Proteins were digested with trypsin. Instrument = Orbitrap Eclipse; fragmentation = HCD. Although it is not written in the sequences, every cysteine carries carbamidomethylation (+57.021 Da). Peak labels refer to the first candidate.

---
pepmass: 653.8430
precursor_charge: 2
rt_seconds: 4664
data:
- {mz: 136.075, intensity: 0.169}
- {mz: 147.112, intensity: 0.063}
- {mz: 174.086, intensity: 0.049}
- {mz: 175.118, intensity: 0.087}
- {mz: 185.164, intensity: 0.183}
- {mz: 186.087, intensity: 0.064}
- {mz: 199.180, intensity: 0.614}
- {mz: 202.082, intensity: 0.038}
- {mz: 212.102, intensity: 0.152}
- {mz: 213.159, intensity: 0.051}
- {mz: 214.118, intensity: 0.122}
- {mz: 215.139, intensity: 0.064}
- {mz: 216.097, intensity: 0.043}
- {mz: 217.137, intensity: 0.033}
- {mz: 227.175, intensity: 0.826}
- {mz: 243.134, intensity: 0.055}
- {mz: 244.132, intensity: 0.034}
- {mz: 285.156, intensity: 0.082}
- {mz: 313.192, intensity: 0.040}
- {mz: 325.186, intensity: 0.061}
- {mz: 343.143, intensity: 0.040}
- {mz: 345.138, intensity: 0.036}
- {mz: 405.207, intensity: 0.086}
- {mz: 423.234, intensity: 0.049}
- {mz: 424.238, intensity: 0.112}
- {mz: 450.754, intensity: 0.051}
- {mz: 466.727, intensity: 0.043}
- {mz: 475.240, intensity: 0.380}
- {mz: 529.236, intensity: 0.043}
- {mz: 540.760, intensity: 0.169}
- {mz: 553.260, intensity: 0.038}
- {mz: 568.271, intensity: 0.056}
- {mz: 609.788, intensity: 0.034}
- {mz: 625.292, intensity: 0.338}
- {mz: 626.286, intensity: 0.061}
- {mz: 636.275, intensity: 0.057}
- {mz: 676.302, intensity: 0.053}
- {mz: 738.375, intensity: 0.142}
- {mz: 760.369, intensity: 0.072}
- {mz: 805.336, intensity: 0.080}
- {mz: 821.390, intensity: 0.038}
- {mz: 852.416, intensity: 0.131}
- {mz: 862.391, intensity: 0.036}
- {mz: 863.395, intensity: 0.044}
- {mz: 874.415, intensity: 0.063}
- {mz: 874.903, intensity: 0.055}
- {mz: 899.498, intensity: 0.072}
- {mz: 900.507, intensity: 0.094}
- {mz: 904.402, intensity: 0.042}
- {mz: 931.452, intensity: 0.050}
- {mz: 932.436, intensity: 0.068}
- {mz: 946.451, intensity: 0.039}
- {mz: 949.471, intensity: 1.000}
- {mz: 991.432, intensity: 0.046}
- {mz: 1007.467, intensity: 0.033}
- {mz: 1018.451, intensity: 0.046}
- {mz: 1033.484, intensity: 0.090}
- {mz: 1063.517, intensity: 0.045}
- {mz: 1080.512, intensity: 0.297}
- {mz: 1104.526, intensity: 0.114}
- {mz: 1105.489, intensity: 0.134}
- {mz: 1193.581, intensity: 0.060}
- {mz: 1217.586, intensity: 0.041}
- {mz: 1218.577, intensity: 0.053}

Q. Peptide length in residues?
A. Peptide length = 12 residues.

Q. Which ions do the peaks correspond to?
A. 147.112 y1 +K, 405.207 y4 +GSN, 568.271 y5 +Y, 625.292 y6 +G, 738.375 y7 +I, 852.416 y8 +N, 949.471 y9 +P, 475.240 y9^2+, 1080.512 y10 +M, 540.760 y10^2+, 227.175 b2 +IL, 931.452 y9-H2O, 932.436 y9-NH3, 466.727 y9-NH3^2+, 199.180 a2, 174.086 SN-CO internal, 202.082 SN internal, 212.102 PN internal, 285.156 NIG internal, 325.186 PNI internal, 343.143 MPN internal, 136.075 Y immonium

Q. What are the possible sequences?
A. ILMPNIGYGSNK
Confidence: 0.99
Lower-ranked matches: none found

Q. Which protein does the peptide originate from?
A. 60S ribosomal protein L32 (LOC100774652, G3ILU1), residues 53 to 64; the same sequence is also encoded elsewhere (other genes: 7).

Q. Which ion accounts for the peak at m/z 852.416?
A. Identity of m/z 852.416: y8 - the last 8 residues (NIGYGSNK), charge 1+.

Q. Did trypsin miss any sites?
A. No missed cleavages.